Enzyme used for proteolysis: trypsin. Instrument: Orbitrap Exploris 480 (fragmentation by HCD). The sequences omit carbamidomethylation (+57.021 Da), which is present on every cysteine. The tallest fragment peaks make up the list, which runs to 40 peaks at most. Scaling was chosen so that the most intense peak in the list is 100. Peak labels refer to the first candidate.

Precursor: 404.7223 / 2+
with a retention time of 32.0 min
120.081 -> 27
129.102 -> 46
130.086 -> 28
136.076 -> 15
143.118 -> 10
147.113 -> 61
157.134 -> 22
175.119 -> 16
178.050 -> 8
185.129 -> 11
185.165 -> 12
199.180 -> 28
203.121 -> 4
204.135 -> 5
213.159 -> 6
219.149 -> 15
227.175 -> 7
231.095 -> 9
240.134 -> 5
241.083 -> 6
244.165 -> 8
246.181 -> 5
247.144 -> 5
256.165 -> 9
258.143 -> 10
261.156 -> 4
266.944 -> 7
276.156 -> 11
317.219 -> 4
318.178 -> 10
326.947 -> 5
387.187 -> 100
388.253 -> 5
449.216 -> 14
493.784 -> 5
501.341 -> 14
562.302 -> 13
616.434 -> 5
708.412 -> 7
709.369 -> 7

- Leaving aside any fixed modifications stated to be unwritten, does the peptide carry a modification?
  The answer is no.

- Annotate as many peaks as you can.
  imm. F (120.081); y_1-H2O (129.102); y_1-NH3 (130.086); y_1 (147.113); y_2 (204.135); a_2 (219.149); b_2 (247.144); y_3 (261.156); y_4 (318.178); y_5 (449.216); y_6 (562.302); y_7 (709.369)

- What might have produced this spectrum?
  VFIMGGGK
Estimated probability: 0.99
Next best: none close

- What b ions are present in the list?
  b2.